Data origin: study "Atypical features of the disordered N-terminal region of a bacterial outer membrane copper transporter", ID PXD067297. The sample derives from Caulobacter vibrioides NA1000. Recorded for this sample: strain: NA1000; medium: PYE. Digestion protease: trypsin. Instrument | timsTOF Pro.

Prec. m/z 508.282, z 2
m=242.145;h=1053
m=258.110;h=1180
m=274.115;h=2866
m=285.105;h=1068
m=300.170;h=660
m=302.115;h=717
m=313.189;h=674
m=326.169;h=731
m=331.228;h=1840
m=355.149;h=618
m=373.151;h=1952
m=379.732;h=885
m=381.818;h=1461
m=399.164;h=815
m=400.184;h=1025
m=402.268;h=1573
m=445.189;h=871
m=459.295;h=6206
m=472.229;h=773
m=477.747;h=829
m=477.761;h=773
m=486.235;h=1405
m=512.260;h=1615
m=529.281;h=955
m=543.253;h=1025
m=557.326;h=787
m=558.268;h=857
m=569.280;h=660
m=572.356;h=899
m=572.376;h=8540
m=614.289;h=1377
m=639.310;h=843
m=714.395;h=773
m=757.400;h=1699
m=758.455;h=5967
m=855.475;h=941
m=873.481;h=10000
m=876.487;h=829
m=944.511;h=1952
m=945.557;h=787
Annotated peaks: y3 +LAK (331.228); y4 +A (402.268); y5 +G (459.295); y6 +L (572.376); y7 +W (758.455); y7++ (379.732); y8 +D (873.481); y9 +A (944.511); b3 +AAD (258.110); b6 +WLG (614.289); y8-H2O (855.475); internal-WL (300.170); internal-DW (302.115); internal-GALA (313.189); internal-ADW (373.151); internal-ADWL (486.235)
Ranked matches:
1. AADWLGALAK	very high
Modifications: none
Elemental formula: C47H74N12O13
Share of listed intensity explained: 65%
Bonds covered: 7 of 9
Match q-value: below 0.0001
Observed mass: 1014.549 Da
Order not shown by the fragments: L8-K10